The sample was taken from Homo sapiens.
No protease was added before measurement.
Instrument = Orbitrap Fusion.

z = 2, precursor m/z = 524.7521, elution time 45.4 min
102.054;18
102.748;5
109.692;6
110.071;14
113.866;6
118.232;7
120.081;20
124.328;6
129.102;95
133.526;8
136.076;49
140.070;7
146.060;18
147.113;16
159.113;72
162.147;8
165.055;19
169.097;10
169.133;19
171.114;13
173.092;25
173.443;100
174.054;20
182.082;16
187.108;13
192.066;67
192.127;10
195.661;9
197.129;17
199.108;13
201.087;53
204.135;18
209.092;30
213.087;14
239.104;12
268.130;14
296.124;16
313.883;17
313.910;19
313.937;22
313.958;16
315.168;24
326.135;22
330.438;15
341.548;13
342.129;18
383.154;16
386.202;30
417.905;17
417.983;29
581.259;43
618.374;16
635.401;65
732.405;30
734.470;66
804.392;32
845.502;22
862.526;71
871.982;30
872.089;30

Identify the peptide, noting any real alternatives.
AEAPVPTSGGY
Match confidence: very high, 99%
Not ruled out: n/a

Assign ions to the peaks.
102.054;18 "E immonium"
102.748;5 "n/a"
109.692;6 "n/a"
110.071;14 "n/a"
113.866;6 "n/a"
118.232;7 "n/a"
120.081;20 "n/a"
124.328;6 "n/a"
129.102;95 "n/a"
133.526;8 "n/a"
136.076;49 "Y immonium"
140.070;7 "n/a"
146.060;18 "n/a"
147.113;16 "n/a"
159.113;72 "n/a"
162.147;8 "n/a"
165.055;19 "n/a"
169.097;10 "n/a"
169.133;19 "n/a"
171.114;13 "n/a"
173.092;25 "a2"
173.443;100 "n/a"
174.054;20 "n/a"
182.082;16 "y1"
187.108;13 "n/a"
192.066;67 "n/a"
192.127;10 "n/a"
195.661;9 "n/a"
197.129;17 "n/a"
199.108;13 "n/a"
201.087;53 "b2"
204.135;18 "n/a"
209.092;30 "n/a"
213.087;14 "n/a"
239.104;12 "y2"
268.130;14 "n/a"
296.124;16 "y3"
313.883;17 "n/a"
313.910;19 "n/a"
313.937;22 "n/a"
313.958;16 "n/a"
315.168;24 "n/a"
326.135;22 "n/a"
330.438;15 "n/a"
341.548;13 "n/a"
342.129;18 "n/a"
383.154;16 "y4"
386.202;30 "n/a"
417.905;17 "n/a"
417.983;29 "n/a"
581.259;43 "y6"
618.374;16 "n/a"
635.401;65 "n/a"
732.405;30 "n/a"
734.470;66 "n/a"
804.392;32 "n/a"
845.502;22 "n/a"
862.526;71 "n/a"
871.982;30 "n/a"
872.089;30 "n/a"

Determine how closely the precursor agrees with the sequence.
Calculated m/z: 524.7509; error: +2.2 ppm.